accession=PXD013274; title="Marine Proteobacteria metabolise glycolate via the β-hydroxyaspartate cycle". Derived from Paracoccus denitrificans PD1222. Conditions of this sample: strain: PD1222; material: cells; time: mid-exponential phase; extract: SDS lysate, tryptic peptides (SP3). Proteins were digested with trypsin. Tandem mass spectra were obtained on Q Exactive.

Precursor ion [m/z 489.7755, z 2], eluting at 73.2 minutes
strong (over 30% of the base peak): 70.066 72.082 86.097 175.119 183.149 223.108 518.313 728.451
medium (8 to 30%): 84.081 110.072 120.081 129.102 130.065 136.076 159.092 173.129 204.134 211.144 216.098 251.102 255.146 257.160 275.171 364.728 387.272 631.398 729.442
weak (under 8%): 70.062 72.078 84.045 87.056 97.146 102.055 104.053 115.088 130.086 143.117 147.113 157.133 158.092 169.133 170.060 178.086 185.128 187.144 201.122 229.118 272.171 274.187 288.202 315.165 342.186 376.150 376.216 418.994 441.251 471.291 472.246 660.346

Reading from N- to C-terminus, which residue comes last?
R, that is, arginine.

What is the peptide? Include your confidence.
{"SYPLMVLR": 0.99}

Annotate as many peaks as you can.
175.119 → y1
288.202 → y2
387.272 → y3
518.313 → y4
631.398 → y5
728.451 → y6
364.728 → y6++
251.102 → b2
158.092 → y1-NH3
223.108 → a2
183.149 → internal PL-CO
211.144 → internal PL
342.186 → internal PLM
441.251 → internal PLMV
70.066 → immonium P
72.082 → immonium V
86.097 → immonium L/I
104.053 → immonium M
136.076 → immonium Y

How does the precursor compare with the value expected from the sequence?
The error is -0.4 ppm relative to the theoretical m/z of 489.7757.